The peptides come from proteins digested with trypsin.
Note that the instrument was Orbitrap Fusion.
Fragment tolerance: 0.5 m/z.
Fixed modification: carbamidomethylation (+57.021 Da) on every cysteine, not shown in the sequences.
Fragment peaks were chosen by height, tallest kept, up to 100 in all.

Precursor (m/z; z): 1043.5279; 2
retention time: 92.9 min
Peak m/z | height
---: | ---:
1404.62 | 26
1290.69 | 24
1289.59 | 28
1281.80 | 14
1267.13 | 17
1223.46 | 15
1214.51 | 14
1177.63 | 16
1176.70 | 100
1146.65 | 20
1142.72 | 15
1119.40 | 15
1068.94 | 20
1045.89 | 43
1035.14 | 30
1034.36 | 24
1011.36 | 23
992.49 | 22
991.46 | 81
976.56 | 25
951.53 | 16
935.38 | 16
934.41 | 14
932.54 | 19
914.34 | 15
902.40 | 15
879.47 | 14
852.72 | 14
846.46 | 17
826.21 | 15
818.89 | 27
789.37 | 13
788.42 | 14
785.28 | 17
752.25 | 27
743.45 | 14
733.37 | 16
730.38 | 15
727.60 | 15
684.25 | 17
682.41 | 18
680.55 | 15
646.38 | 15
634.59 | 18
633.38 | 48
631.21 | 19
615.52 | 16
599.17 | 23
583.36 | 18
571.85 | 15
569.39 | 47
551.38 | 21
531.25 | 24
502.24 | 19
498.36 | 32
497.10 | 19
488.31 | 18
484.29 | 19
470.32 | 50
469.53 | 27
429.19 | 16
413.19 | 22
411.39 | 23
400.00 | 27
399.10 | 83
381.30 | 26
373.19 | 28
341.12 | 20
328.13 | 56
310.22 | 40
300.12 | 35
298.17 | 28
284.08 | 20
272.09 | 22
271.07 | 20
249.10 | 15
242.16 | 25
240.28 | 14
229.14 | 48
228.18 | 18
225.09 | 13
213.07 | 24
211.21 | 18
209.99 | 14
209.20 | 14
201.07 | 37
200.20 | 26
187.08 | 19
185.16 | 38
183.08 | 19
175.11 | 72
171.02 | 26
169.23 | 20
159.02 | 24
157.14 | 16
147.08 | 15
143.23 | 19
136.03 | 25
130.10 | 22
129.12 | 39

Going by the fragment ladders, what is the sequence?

The precursor's neutral mass is 2085.041 Da, given m/z 1043.5279 and charge 2+.

y series, C-terminal end first, starting from the mass of water plus a proton (19.018):
y1 175.11: +156.09 = R
y3 373.19: +198.08 = a gap that could be P + T, or V + V
y4 502.24: +129.05 = E
y5 633.38: +131.14 = M
y(n) 934.41: +301.03 = a gap that could be D + W
y(n) 991.46: +57.05 = G
y(n) 1119.40: +127.94 = K/Q
y(n) 1176.70: +57.30 = G
y(n) 1289.59: +112.89 = L/I
y(n) 1404.62: +115.03 = D
From: last y ion; to: whole peptide (MH+); difference: 681.43 = an unread stretch

b-ion series, N-terminus onward, starting at 1.007 (a proton):
b2 229.14: +228.13 = a gap that could be D + L/I, or E + V, or M + P, or N + N
b3 328.13: +98.99 = V
b4 399.10: +70.97 = A
b5 498.36: +99.26 = V
b6 569.39: +71.03 = A
b7 682.41: +113.02 = L/I

Putting the steps together: [228.13 Da]VAVALDLG(K/Q)G[301.03 Da]ME[198.08 Da]R. This is not a full sequence. Mass does not tell L from I, so L stands for either.

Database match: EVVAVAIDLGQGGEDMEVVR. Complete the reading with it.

228.13: EV, 228.111 by calculation
301.03: GED, 301.091 by calculation
198.08: VV, 198.137 by calculation
Its calculated mass is 2085.041 Da, and the precursor gives 2085.041.

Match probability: 99%
Peak identities: 175.11 is y1 +R; 373.19 is y3 +VV; 502.24 is y4 +E; 633.38 is y5 +M; 934.41 is y8 +GED; 991.46 is y9 +G; 1119.40 is y10 +Q; 1176.70 is y11 +G; 1289.59 is y12 +L; 1404.62 is y13 +D; 229.14 is b2 +EV; 328.13 is b3 +V; 399.10 is b4 +A; 498.36 is b5 +V; 569.39 is b6 +A; 682.41 is b7 +I; 157.14 is y1-H2O; 484.29 is y4-H2O; 730.38 is y6-H2O; 211.21 is b2-H2O; 310.22 is b3-H2O; 381.30 is b4-H2O; 551.38 is b6-H2O; 201.07 is a2; 300.12 is a3; 470.32 is a5; 400.00 is b4 iso1; 992.49 is y9 iso1; 1177.63 is y11 iso1; 1290.69 is y12 iso1